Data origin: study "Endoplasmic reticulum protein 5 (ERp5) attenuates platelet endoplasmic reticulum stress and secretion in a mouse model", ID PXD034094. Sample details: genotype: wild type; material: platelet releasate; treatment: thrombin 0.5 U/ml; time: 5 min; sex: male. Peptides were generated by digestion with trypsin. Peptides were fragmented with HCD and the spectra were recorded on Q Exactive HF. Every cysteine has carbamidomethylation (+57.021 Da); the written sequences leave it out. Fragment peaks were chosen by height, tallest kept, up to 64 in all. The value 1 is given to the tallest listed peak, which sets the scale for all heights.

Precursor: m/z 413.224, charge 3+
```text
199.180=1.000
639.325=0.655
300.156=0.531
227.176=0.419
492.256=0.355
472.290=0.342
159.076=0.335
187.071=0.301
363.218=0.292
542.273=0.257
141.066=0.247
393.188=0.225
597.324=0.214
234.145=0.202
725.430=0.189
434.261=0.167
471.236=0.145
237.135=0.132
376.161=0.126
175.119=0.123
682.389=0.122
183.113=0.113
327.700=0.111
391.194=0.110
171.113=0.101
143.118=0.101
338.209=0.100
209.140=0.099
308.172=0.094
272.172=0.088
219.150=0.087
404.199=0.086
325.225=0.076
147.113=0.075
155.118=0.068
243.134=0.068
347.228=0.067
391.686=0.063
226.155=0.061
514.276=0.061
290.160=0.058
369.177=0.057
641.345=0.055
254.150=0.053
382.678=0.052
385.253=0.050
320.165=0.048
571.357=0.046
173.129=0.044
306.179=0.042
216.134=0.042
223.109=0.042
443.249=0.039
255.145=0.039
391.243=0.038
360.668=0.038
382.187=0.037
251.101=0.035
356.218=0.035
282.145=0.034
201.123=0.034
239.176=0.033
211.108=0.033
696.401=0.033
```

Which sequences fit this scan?
HVAYAVYSLSK
Conf.: 0.99

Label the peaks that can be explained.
{"b5": 542.27, "y5": 597.32, "y2": 234.15, "y4": 434.26, "b4": 471.24, "b2": 237.14, "a2": 209.14, "b3": 308.17, "y1": 147.11, "y3": 347.23, "a5": 514.28, "b3-H2O": 290.16, "b6": 641.35, "y2-H2O": 216.13}

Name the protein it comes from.
Murinoglobulin-1 (Mug1, P28665), residues 436 to 446 (shared; other genes: 1).

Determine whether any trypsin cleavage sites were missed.
Missed sites: 0.